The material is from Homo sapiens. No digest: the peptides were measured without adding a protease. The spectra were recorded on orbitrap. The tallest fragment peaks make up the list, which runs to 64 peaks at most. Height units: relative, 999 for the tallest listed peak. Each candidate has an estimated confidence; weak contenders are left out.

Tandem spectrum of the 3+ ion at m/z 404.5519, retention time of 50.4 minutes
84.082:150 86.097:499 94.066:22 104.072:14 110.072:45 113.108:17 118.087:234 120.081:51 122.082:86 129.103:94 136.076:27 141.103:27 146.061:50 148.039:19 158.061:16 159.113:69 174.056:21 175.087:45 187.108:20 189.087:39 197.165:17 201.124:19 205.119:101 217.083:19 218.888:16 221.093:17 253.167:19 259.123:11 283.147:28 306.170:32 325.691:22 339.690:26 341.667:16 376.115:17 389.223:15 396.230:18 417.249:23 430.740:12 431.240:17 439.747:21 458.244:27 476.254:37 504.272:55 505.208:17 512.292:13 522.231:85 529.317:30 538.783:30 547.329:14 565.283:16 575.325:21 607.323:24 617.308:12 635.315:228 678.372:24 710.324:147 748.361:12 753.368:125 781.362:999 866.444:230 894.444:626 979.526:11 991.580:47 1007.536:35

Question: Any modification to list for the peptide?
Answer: No.

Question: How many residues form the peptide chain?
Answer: It contains 11 residues.

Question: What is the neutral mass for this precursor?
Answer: The expression (m/z − 1.00728) × 3 evaluates to 1210.634 Da.

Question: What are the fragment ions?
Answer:
- 781.362: b7
- 894.444: b8
- 86.097: immonium L/I
- 118.087: y1
- 710.324: b6
- 753.368: a7
- 205.119: y2
- 504.272: b9^2
- 110.072: immonium H
- 189.087: a2
- 1007.536: b9
- 538.783: b10-H2O^2
- 187.108: y2-H2O
- 201.124: int(LS)
- 217.083: b2

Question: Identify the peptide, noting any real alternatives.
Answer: SEHERAAILSV (0.99)

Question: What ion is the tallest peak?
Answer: m/z: 781.362 | Ion: b7 | Description: the first 7 residues (SEHERAA), charge 1+

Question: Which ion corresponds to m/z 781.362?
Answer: That's b7 at m/z 781.362, in other words the first 7 residues (SEHERAA), charge 1+.

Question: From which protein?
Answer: GATOR1 complex protein NPRL3 (NPRL3, Q12980), residues 491 to 501.